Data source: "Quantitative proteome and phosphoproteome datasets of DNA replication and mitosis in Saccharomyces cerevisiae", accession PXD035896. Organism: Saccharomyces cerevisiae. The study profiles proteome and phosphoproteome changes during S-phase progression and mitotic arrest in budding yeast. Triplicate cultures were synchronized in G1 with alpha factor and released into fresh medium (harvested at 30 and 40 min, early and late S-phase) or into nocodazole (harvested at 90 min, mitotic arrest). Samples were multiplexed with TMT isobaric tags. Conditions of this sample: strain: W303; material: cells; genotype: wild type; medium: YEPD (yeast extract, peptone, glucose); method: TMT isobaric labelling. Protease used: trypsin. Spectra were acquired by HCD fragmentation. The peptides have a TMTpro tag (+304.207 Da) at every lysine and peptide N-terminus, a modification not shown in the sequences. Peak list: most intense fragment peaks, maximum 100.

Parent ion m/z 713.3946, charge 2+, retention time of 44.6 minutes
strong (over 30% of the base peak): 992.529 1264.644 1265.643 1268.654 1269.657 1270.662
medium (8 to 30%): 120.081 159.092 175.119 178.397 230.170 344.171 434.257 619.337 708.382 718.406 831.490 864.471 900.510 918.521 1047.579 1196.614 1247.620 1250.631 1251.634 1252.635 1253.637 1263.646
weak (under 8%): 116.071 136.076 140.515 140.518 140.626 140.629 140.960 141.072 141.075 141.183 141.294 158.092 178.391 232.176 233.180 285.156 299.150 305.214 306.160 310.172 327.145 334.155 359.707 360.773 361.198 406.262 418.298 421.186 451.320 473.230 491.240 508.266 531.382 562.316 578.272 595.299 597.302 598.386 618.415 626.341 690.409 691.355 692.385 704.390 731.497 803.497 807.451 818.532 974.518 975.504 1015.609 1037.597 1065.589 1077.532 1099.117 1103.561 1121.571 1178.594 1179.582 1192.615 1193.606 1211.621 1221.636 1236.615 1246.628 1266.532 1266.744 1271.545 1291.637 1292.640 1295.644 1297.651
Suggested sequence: EQGVISFWR [70%]; something else [30%]
Fragment annotation: 992.529 y8, 175.119 y1, 718.406 b4, 619.337 b3, 434.257 b1, 831.490 b5, 918.521 b6, 344.171 y2-NH3, 159.092 imm W, 900.510 b6-H2O, 864.471 y7, 120.081 imm F, 1047.579 b7-H2O, 708.382 y5, 305.214 tag ion, 704.390 prec-H2O++, 975.504 y8-NH3, 595.299 y4, 1065.589 b7, 690.409 a4, 406.262 a1, 562.316 b2, 158.092 y1-NH3, 491.240 y3-NH3, 508.266 y3, 361.198 y2, 285.156 QGV internal, 974.518 y8-H2O, 807.451 y6, 691.355 y5-NH3, 578.272 y4-NH3, 1037.597 a7, 803.497 a5, 421.186 SFW internal